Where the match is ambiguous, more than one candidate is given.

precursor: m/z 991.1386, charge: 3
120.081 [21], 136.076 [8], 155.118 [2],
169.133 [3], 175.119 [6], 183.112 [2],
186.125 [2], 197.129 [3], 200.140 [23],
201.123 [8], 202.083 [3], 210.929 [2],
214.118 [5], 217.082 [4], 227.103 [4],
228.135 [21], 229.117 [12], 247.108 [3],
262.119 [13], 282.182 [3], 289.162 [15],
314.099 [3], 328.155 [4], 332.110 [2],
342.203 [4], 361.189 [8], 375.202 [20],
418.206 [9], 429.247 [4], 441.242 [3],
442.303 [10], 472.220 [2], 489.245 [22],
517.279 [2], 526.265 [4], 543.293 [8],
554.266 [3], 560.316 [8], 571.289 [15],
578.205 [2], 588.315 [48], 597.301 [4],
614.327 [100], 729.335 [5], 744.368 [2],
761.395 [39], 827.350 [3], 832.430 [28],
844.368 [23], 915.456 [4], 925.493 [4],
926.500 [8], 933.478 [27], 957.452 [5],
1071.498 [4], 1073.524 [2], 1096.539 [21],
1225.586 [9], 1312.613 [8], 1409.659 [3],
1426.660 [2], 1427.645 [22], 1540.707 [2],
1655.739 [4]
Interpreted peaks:
m/z 120.081: immonium F
m/z 136.076: immonium Y
m/z 169.133: int. VP-CO
m/z 175.119: y1
m/z 186.125: int. NV-CO
m/z 197.129: int. VP
m/z 200.140: a2
m/z 201.123: int. LD-CO
m/z 202.083: int. SN
m/z 214.118: int. NV
m/z 217.082: int. SE
m/z 227.103: int. PE
m/z 228.135: b2
m/z 229.117: int. LD
m/z 262.119: int. FN
m/z 289.162: y2
m/z 314.099: int. N(+0.98)SE-H2O
m/z 332.110: int. N(+0.98)SE
m/z 342.203: int. LDI
m/z 361.189: int. FNV
m/z 375.202: b3
m/z 418.206: y3
m/z 472.220: b4-NH3
m/z 489.245: b4
m/z 517.279: y4
m/z 560.316: a5
m/z 571.289: b5-NH3
m/z 588.315: b5
m/z 597.301: y5-NH3
m/z 614.327: y5
m/z 744.368: y6-NH3
m/z 761.395: y6
m/z 832.430: y7
m/z 915.456: b8
m/z 933.478: y8
m/z 1071.498: b10-H2O
m/z 1096.539: y9
m/z 1225.586: y10
m/z 1312.613: y11
m/z 1427.645: y12
m/z 1655.739: y14
Proposed sequence: NLFNVPETSSNLDIN(+0.98)SEYTAFPVENR
How sure: very likely
Molecular formula: C130H195N33O47
Backbone bonds with an ion: 18 of 25
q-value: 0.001
Taxon: Bacillus subtilis

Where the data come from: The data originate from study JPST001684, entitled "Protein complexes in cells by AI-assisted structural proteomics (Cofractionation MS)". Species sampled: Bacillus subtilis subsp. subtilis str. 168. Sample details: strain: 168. The protease used was trypsin. The mass spectrometer was Q Exactive.